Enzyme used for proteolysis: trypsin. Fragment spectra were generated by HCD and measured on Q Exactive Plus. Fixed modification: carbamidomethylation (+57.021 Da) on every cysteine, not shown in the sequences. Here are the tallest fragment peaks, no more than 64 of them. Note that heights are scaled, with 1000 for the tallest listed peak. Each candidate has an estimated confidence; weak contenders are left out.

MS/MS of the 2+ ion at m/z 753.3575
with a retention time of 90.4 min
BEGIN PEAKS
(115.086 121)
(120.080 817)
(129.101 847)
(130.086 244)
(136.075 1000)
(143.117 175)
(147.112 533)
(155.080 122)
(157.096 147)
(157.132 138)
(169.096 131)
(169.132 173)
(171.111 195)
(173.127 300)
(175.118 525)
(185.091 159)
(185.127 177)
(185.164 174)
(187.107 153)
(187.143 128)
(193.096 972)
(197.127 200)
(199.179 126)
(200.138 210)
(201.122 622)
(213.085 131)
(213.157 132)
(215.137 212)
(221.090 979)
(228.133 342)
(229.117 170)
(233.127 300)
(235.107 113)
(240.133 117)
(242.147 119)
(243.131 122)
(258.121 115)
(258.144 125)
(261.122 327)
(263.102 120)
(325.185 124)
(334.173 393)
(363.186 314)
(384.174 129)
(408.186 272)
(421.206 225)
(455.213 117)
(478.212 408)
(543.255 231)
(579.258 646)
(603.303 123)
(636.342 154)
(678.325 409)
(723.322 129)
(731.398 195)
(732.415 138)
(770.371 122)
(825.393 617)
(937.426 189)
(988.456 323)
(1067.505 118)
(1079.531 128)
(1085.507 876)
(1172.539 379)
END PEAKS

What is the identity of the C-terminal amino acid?
The residue is lysine (K).

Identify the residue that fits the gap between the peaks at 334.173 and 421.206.
Gap of 87.033 observed, consistent with residue mass 87.032 for serine (S).

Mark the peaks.
m/z 147.112: y(1) +K
m/z 363.186: y(3) +TD
m/z 478.212: y(4) +N[+0.9840]
m/z 579.258: y(5) +T
m/z 678.325: y(6) +V
m/z 825.393: y(7) +F
m/z 988.456: y(8) +Y
m/z 1085.507: y(9) +P
m/z 543.255: y(9)++
m/z 1172.539: y(10) +S
m/z 221.090: b(2) +GY
m/z 334.173: b(3) +I
m/z 421.206: b(4) +S
m/z 129.101: y(1)-H2O
m/z 130.086: y(1)-NH3
m/z 1067.505: y(9)-H2O
m/z 193.096: a(2)
m/z 157.096: int(SP-CO)
m/z 173.127: int(IS-CO)
m/z 185.091: int(SP)
m/z 201.122: int(IS)
m/z 233.127: int(PY-CO)
m/z 261.122: int(PY)
m/z 408.186: int(PYF)
m/z 120.080: F immonium
m/z 136.075: Y immonium

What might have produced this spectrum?
GYISPYFVTN[+0.9840]TDK
Confidence in the match: 99%

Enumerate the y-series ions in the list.
y1, y3, y4, y5, y6, y7, y8, y9 and y10.